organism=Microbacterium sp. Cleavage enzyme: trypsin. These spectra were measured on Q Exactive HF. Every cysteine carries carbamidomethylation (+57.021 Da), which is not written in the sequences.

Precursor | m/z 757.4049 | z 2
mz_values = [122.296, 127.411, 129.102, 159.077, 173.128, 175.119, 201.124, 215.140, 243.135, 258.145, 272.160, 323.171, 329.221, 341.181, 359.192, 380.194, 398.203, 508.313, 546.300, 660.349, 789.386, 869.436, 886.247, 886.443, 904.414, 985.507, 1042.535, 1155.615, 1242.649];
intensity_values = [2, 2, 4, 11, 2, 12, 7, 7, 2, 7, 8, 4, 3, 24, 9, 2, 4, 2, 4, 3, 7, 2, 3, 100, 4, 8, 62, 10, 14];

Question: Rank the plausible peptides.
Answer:
  TGLSIGVPEEVAWR - 0.99

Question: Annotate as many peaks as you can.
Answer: 159.077 b2, 173.128 internal LS-CO, 175.119 y1, 201.124 internal LS, 258.145 internal GLS, 272.160 b3, 341.181 b4-H2O, 359.192 b4, 660.349 y5, 789.386 y6, 886.443 y7, 985.507 y8, 1042.535 y9, 1155.615 y10, 1242.649 y11

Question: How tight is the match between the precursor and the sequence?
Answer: Using the theoretical m/z of 757.4041, one obtains an error of +1.1 ppm.